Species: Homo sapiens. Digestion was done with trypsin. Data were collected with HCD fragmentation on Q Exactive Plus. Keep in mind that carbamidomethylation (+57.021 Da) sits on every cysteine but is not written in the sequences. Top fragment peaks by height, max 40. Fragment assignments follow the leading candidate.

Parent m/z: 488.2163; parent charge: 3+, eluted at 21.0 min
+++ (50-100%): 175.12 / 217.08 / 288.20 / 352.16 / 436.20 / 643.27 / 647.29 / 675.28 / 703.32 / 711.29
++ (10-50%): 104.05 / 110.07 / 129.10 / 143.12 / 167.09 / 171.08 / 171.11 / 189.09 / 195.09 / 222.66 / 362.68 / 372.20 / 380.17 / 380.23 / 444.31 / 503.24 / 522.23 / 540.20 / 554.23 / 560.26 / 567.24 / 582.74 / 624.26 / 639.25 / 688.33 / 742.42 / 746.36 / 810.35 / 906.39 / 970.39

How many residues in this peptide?
Peptide length = 14 residues.

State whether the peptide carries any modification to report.
Yes, list oxidation on M12.

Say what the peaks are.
[(175.12, "y1"), (436.20, "y4"), (567.24, "y5"), (624.26, "y6"), (711.29, "y7"), (970.39, "y9"), (554.23, "y10 2+"), (582.74, "y11 2+"), (675.28, "y13 2+"), (171.11, "b2"), (372.20, "y4-CH4SO"), (503.24, "y5-CH4SO"), (560.26, "y6-CH4SO"), (647.29, "y7-CH4SO"), (746.36, "y8-CH4SO"), (906.39, "y9-CH4SO"), (143.12, "a2"), (380.17, "internal GQGH"), (104.05, "imm(M)"), (110.07, "imm(H)")]

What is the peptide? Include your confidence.
IGQGHCVSGMGM(+15.99)GR [probable, 95%]

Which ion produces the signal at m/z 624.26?
For m/z 624.26, the assignment is y6: the last 6 residues (GMGMGR), charge 1+.

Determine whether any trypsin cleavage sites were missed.
No, none.

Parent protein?
Fibrillin-1 (FBN1, P35555), residues 2681 to 2694.

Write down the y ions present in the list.
y1, y4, y5, y6, y7, y9, y10, y11 and y13.